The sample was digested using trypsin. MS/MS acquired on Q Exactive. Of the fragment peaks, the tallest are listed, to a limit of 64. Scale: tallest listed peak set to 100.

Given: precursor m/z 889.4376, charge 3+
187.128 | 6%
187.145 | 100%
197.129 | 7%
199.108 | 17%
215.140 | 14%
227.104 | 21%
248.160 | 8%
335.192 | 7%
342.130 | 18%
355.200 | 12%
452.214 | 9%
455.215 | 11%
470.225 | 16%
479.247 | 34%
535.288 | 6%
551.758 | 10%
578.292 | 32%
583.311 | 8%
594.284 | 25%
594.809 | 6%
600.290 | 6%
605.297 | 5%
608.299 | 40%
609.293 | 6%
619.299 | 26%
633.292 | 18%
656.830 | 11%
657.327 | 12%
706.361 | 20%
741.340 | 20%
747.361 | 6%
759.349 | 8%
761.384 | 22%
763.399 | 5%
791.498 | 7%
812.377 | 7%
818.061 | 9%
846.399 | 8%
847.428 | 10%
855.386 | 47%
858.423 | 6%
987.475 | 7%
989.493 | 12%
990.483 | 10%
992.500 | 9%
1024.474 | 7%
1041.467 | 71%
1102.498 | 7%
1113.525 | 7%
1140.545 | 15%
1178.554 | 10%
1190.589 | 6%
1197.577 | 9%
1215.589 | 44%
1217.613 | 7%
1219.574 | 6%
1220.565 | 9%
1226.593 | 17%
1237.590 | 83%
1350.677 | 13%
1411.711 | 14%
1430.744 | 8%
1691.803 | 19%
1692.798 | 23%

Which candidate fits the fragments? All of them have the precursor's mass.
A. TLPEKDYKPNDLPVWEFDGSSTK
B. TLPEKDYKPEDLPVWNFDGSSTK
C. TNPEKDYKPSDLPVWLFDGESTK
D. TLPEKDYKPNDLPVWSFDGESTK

B: TLPEKDYKPEDLPVWNFDGSSTK.

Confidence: near certain, 99%
Peaks accounted for: a2 = 187.145; b2-H2O = 197.129; internal PE-CO = 199.108; b2 = 215.140; internal PE = 227.104; y2 = 248.160; y3 = 335.192; internal PED = 342.130; internal PEK = 355.200; internal PEDL = 455.215; internal PEKD = 470.225; y5 = 479.247; internal KDYK = 535.288; y6 = 594.284; y11^2 = 619.299; internal PEKDY = 633.292; b12-H2O^2 = 706.361; y7 = 741.340; internal PVWNFD = 759.349; internal PEKDYK = 761.384; y21^3 = 818.061; y15^2 = 846.399; b7 = 847.428; y8 = 855.386; y9 = 1041.467; y19^2 = 1113.525; y10 = 1140.545; y11-H2O = 1219.574; y11-NH3 = 1220.565; y21^2 = 1226.593; y11 = 1237.590; y12 = 1350.677; b12-H2O = 1411.711; y15 = 1691.803; y15 13C = 1692.798